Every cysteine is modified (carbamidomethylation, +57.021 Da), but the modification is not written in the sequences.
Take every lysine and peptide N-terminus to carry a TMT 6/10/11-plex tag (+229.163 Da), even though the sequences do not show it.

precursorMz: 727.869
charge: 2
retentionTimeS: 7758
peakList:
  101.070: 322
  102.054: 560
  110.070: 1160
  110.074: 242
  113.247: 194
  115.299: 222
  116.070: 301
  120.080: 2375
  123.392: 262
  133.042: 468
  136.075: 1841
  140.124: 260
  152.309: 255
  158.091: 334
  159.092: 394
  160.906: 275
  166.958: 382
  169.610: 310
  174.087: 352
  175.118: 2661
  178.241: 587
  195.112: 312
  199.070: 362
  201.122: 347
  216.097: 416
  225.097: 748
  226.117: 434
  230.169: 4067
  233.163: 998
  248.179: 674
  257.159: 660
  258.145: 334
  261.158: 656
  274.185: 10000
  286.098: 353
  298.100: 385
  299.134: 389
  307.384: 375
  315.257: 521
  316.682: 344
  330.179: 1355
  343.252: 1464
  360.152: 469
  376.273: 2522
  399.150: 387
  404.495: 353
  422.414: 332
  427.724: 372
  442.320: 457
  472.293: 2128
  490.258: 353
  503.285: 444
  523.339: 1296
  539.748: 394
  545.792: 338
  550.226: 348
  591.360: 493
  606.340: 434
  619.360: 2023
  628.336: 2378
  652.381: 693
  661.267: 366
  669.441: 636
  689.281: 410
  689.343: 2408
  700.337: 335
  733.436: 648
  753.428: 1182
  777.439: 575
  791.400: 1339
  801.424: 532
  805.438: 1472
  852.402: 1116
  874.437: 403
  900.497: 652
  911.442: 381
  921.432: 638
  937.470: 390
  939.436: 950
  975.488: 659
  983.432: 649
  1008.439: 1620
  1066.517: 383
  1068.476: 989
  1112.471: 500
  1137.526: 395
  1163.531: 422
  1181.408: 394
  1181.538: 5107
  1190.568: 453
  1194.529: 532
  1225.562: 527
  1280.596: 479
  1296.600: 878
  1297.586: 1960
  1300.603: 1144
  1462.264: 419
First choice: LEFWCTDVR
Match confidence: confident
Elemental formula: C63[13C]4H100N15[15N]O18S | Monoisotopic mass: 1453.7227 Da | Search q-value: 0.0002 | Protein: 26S proteasome non-ATPase regulatory subunit 13 (PSMD13, A0ABI7W4U7) | Residues: 353-361 | Precursor neutral mass: 1453.723 Da | Order not shown by the fragments: none
Matched peaks: 102.054 [imm E]; 120.080 [imm F]; 133.042 [imm C(cam)]; 158.091 [y1-NH3]; 159.092 [imm W]; 175.118 [y1]; 230.169 [cleaved tag]; 257.159 [y2-NH3]; 274.185 [y2]; 315.257 [a1]; 343.252 [b1]; 472.293 [b2]; 490.258 [y4]; 591.360 [a3]; 619.360 [b3]; 777.439 [a4]; 805.438 [b4]; 983.432 [y7]; 1066.517 [b6]; 1112.471 [y8]; 1163.531 [b7-H2O]; 1181.538 [b7]; 1280.596 [b8]

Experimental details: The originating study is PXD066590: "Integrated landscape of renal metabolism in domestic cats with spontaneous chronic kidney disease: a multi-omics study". The sample comes from Felis catus. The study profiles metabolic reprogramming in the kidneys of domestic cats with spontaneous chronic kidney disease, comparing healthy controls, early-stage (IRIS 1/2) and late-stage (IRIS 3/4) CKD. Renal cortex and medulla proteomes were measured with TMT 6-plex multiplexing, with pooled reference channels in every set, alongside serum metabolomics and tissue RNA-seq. The sample: material: kidney cortex. Protein digestion was performed with trypsin. For these measurements the instrument was Orbitrap Fusion Lumos.